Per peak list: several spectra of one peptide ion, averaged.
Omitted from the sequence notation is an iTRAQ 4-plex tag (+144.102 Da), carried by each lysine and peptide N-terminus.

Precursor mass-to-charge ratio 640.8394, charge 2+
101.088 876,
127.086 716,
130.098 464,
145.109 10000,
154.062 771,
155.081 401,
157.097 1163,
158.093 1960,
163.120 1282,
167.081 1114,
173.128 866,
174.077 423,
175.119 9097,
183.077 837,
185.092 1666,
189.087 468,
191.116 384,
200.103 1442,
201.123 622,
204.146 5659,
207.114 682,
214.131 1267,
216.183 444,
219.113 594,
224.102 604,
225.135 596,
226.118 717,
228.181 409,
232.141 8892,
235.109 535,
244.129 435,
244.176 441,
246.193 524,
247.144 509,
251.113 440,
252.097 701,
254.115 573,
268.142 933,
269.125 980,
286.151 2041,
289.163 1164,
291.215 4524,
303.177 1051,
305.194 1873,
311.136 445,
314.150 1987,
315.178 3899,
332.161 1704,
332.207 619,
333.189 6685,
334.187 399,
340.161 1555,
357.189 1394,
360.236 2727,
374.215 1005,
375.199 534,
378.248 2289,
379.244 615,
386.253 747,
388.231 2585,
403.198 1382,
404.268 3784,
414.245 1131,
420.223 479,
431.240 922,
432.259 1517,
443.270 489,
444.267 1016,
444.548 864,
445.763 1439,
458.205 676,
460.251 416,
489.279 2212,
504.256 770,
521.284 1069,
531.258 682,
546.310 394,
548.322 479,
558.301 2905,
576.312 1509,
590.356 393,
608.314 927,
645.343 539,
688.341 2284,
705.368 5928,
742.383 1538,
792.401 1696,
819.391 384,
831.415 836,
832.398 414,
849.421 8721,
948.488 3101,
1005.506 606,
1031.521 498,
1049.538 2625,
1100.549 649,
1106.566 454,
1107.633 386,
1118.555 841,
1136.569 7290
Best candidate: STVGSPSFAQR (very strong, 99%)
Modifications: only the fixed ones
Formula: C52[13C]3H89N16[15N]O18
Bonds covered: 10 of 10
Peak labels:
- 145.109: whole tag
- 157.097: VG internal
- 158.093: y1-17
- 167.081: SP-18 internal
- 173.128: TV-28 internal
- 175.119: y1
- 185.092: SP internal
- 191.116: FA-28 internal
- 200.103: AQ internal
- 201.123: TV internal
- 204.146: a1
- 207.114: SF-28 internal
- 219.113: FA internal
- 226.118: VGS-18 internal
- 232.141: b1
- 235.109: SF internal
- 244.129: VGS internal
- 286.151: y2-17
- 303.177: y2
- 305.194: a2
- 314.150: PSF-18 internal
- 315.178: b2-18
- 332.161: PSF internal
- 333.189: b2
- 334.187: b2 M+1
- 357.189: y3-17
- 374.215: y3
- 403.198: PSFA internal
- 414.245: b3-18
- 432.259: b3
- 489.279: b4
- 504.256: y4-17
- 521.284: y4
- 531.258: PSFAQ internal
- 548.322: a5
- 558.301: b5-18
- 576.312: b5
- 608.314: y5
- 688.341: y6-17
- 705.368: y6
- 742.383: b7-18
- 792.401: y7
- 831.415: y8-18
- 832.398: y8-17
- 849.421: y8
- 948.488: y9
- 1031.521: y10-18
- 1049.538: y10
- 1106.566: b10

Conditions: This sample is of Arabidopsis thaliana origin. Ion dissociation was performed by HCD.